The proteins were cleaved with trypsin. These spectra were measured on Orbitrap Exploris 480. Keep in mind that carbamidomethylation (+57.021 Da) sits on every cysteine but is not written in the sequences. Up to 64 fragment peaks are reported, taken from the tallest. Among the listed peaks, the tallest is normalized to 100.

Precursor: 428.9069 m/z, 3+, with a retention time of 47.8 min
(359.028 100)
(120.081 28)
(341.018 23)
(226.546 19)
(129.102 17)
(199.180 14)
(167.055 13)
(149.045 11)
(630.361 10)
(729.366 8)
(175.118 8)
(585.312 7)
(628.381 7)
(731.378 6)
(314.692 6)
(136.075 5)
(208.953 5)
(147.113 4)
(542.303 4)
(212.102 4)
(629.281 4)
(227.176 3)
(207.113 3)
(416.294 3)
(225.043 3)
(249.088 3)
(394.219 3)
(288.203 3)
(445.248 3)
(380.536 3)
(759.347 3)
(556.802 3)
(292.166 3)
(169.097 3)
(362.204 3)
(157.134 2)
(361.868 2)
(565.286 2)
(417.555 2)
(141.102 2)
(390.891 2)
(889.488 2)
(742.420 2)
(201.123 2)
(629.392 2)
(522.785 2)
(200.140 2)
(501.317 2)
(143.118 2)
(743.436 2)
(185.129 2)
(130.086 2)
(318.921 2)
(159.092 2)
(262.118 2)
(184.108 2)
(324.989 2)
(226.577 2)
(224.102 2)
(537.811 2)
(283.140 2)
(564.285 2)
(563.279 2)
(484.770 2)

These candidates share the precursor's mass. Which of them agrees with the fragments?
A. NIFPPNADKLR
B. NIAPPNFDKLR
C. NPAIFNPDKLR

Pick C, NPAIFNPDKLR.

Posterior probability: 0.99
Peak labels: 120.081 [imm F]; 175.118 [y1]; 184.108 [a2]; 200.140 [y3-NH3(2+)]; 212.102 [b2]; 283.140 [b3]; 288.203 [y2]; 314.692 [y5(2+)]; 390.891 [y10(3+)]; 416.294 [y3]; 445.248 [y7(2+)]; 628.381 [y5]; 742.420 [y6]; 889.488 [y7]